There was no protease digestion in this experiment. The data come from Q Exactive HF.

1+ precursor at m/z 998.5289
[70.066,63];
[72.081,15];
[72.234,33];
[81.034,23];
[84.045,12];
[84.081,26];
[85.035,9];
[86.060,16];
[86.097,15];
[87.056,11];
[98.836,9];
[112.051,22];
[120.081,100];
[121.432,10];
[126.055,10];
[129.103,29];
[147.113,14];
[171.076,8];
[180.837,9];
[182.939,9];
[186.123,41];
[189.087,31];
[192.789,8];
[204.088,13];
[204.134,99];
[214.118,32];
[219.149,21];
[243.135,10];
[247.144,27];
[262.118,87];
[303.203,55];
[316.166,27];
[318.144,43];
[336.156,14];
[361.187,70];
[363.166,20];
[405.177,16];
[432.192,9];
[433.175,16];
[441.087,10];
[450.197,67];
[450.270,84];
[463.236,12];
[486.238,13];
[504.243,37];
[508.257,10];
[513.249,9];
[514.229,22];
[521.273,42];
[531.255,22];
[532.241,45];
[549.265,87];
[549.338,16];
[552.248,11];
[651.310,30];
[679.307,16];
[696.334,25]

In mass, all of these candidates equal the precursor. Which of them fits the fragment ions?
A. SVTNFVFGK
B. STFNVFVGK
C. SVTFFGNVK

B, STFNVFVGK. The counts of b and y ions that match are 4 for A, 10 for B and 1 for C.

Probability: 99%
Assignments: 120.081 imm. F; 204.134 y2; 549.265 b5; 262.118 internal-FN; 450.270 y4; 361.187 internal-FNV; 450.197 b4; 303.203 y3; 532.241 b5-NH3; 521.273 a5; 186.123 y2-H2O; 214.118 internal-NV; 189.087 b2; 129.103 y1-H2O; 247.144 internal-VF; 84.081 imm. K-NH3; 696.334 b6; 531.255 b5-H2O; 219.149 internal-VF-CO; 363.166 internal-TFN; 433.175 b4-NH3; 679.307 b6-NH3; 549.338 y5; 72.081 imm. V; 336.156 b3; 147.113 y1; 87.056 imm. N; 508.257 internal-FNVF; 432.192 b4-H2O